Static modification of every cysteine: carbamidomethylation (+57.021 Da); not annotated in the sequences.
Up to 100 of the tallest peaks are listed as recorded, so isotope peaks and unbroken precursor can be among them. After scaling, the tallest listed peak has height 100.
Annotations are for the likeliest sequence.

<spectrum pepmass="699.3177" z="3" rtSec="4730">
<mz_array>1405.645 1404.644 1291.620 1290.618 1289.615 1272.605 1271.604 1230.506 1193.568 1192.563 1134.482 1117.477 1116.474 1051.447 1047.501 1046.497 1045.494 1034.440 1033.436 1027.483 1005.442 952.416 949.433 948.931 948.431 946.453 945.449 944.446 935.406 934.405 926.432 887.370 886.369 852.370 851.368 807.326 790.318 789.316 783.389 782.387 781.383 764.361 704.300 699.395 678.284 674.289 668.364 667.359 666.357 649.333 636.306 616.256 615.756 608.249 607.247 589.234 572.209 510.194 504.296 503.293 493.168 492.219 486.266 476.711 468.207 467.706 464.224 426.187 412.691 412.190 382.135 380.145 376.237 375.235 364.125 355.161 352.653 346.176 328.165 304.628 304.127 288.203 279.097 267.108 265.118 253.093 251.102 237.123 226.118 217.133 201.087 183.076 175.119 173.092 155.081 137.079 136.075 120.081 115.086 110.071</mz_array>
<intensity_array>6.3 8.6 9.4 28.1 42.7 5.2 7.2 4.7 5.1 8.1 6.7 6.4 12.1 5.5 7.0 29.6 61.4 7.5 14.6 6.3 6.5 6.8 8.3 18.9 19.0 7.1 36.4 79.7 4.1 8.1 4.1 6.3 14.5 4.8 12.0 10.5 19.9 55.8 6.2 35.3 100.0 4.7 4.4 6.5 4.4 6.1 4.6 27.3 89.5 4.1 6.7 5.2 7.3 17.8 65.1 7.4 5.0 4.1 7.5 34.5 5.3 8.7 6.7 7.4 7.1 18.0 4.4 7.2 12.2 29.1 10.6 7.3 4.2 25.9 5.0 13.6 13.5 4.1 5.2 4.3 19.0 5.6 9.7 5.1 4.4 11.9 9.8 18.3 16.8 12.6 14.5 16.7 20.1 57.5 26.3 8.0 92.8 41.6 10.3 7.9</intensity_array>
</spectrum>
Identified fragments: 175.119 (y(1) +R) | 288.203 (y(2) +L) | 375.235 (y(3) +S) | 503.293 (y(4) +Q) | 666.357 (y(5) +Y) | 781.383 (y(6) +D) | 944.446 (y(7) +Y) | 1045.494 (y(8) +T) | 1192.563 (y(9) +F) | 1289.615 (y(10) +P) | 1404.644 (y(11) +D) | 948.431 (y(15)++) | 201.087 (b(2) +EA) | 807.326 (b(7)) | 1051.447 (b(9) +PF) | 486.266 (y(4)-NH3) | 649.333 (y(5)-NH3) | 764.361 (y(6)-NH3) | 926.432 (y(7)-H2O) | 1027.483 (y(8)-H2O) | 1271.604 (y(10)-H2O) | 636.306 (y(10)-H2O++) | 183.076 (b(2)-H2O) | 674.289 (b(6)-H2O) | 789.316 (b(7)-H2O) | 886.369 (b(8)-H2O) | 1033.436 (b(9)-H2O) | 1134.482 (b(10)-H2O) | 952.416 (b(16)-H2O++) | 173.092 (a(2)) | 226.118 (internal PQ) | 237.123 (internal TY-CO) | 251.102 (internal YD-CO) | 253.093 (internal HD) | 265.118 (internal TY) | 267.108 (internal EH) | 279.097 (internal YD) | 328.165 (internal PFT-H2O) | 346.176 (internal PFT) | 355.161 (internal PQE) | 364.125 (internal EHD-H2O) | 380.145 (internal TYD) | 382.135 (internal EHD) | 412.190 (internal FTY) | 492.219 (internal PQEH) | 510.194 (internal QEHD) | 607.247 (internal PQEHD) | 704.300 (internal PQEHDP) | 110.071 (Imm-H) | 120.081 (Imm-F) | 136.075 (Imm-Y) | 137.079 (Imm-Y isotope) | 376.237 (y(3) isotope) | 504.296 (y(4) isotope) | 608.249 (internal PQEHD isotope) | 667.359 (y(5) isotope) | 668.364 (y(5) 2nd isotope) | 782.387 (y(6) isotope) | 783.389 (y(6) 2nd isotope) | 790.318 (b(7)-H2O isotope) | 887.370 (b(8)-H2O isotope) | 945.449 (y(7) isotope) | 946.453 (y(7) 2nd isotope) | 948.931 (y(15)++ isotope) | 949.433 (y(15)++ 2nd isotope) | 1034.440 (b(9)-H2O isotope) | 1046.497 (y(8) isotope) | 1047.501 (y(8) 2nd isotope) | 1193.568 (y(9) isotope) | 1272.605 (y(10)-H2O isotope) | 1290.618 (y(10) isotope) | 1291.620 (y(10) 2nd isotope) | 1405.645 (y(11) isotope)
Proposed sequence: EAPQEHDPFTYDYQSLR, secure
Formula: C93H130N24O32; Monoisotopic mass: 2094.9283 Da; Explained intensity: 85%; Organism: Bos taurus; Precursor neutral mass: 2094.931 Da; Order not fixed by the main ion series: E1-A2, P3-H6

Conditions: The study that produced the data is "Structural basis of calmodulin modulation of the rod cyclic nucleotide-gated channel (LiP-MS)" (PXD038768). Sample: Bos taurus. Experimental condition: material: rod outer segment membranes. Protein cleavage by trypsin. Recorded with HCD fragmentation (instrument: Orbitrap Exploris 480).